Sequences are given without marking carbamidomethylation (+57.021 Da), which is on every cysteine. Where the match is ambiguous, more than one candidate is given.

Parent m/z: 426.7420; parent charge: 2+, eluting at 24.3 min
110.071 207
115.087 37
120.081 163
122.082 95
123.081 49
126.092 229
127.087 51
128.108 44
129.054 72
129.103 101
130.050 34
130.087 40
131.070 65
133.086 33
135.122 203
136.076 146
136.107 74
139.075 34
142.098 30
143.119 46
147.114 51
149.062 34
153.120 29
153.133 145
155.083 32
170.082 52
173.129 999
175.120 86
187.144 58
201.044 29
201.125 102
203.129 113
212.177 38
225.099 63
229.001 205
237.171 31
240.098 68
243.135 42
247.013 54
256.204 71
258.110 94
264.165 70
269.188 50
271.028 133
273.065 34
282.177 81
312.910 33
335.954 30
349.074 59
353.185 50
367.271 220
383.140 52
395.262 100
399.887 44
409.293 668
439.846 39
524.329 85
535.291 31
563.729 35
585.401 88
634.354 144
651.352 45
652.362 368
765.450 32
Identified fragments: y1 = 153.13 | y2 = 282.18 | y3 = 395.26 | y5 = 652.36 | y6 = 765.45 | b2 = 201.13 | y1-H2O = 135.12 | y1-NH3 = 136.11 | y2-H2O = 264.17 | y5-H2O = 634.35 | a2 = 173.13
Best candidate: SIEQLEK(+6) (0.99)
Molecular formula: C30[13C]6H63N9O14 | Precursor mass error: -0.2 ppm | Explained intensity: 35% | Bonds covered: 5 of 6 | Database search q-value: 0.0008 | Precursor neutral mass: 851.469 Da | Residues whose order the peaks leave open: E3-Q4

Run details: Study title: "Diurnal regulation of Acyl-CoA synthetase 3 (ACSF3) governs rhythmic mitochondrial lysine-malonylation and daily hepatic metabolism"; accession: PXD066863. Origin (species): Mus musculus. For digestion, trypsin was used. Instrument: Orbitrap Exploris 480 (fragmentation by HCD).